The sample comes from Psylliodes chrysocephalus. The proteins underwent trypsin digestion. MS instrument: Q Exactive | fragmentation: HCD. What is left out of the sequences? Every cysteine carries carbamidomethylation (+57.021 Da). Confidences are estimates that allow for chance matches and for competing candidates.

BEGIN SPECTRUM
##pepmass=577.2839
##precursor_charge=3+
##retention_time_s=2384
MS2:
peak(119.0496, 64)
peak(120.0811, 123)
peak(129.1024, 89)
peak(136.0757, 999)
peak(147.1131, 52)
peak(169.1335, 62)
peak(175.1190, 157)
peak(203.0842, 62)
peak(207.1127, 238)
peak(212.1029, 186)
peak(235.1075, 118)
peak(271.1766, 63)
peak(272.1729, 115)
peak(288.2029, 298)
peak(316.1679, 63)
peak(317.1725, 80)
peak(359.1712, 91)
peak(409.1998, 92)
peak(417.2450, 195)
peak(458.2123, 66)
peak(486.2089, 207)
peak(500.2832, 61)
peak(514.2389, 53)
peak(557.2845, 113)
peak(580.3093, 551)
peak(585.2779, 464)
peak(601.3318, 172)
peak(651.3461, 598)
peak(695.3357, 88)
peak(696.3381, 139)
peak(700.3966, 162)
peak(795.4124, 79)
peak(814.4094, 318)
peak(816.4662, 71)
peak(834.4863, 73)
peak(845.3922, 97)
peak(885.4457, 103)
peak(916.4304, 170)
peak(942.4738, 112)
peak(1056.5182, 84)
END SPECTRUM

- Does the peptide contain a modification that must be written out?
  No, none.

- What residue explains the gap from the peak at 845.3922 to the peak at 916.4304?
  The difference is 71.0382, which corresponds to alanine (A), residue mass 71.0371.

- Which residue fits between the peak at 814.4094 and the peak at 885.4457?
  Peak-to-peak difference 71.0363; matches alanine (A), residue mass 71.0371.

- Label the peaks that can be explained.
  - 175.1190: y1 +R
- 288.2029: y2 +L
- 417.2450: y3 +E
- 580.3093: y4 +Y
- 651.3461: y5 +A
- 814.4094: y6 +Y
- 885.4457: y7 +A
- 486.2089: b4
- 585.2779: b5 +V
- 845.3922: b7 +PY
- 916.4304: b8 +A
- 271.1766: y2-17
- 317.1725: y5-18(2+)
- 458.2123: a4
- 557.2845: a5
- 207.1127: int YA-28
- 235.1075: int YA
- 514.2389: int NYHV
- 136.0757: immonium Y

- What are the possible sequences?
  ANYHVPYAYAYELR
Confidence in the match: almost certain, 99%

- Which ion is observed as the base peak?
  m/z 136.0757 is assigned as immonium Y, that is, the immonium ion of tyrosine.

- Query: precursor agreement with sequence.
  Since the calculated m/z is 577.2826, the error works out to +2.2 ppm.

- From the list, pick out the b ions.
  b4, b5, b7 and b8.